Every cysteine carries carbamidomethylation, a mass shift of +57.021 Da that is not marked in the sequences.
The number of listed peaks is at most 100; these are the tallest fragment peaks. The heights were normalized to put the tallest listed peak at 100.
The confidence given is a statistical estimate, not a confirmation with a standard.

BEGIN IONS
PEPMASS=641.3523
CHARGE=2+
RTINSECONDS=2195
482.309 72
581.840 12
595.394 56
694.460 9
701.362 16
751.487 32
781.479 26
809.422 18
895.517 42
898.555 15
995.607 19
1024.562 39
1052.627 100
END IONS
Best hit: ASVENWLPLPR
How sure: 99%
Modified residues: none; Theoretical neutral mass: 1280.6877 Da; Error: +1.8 ppm; Intensity explained: 52%; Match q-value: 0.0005; Specificity: one end was not made by the enzyme
Fragment matches:
482.309	y_4
595.394	y_5
781.479	y_6
895.517	y_7
1024.562	y_8

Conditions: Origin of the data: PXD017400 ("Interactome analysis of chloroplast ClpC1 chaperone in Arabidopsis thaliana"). Sample from Arabidopsis thaliana. Enzyme used for proteolysis: trypsin. Data acquired on Q Exactive.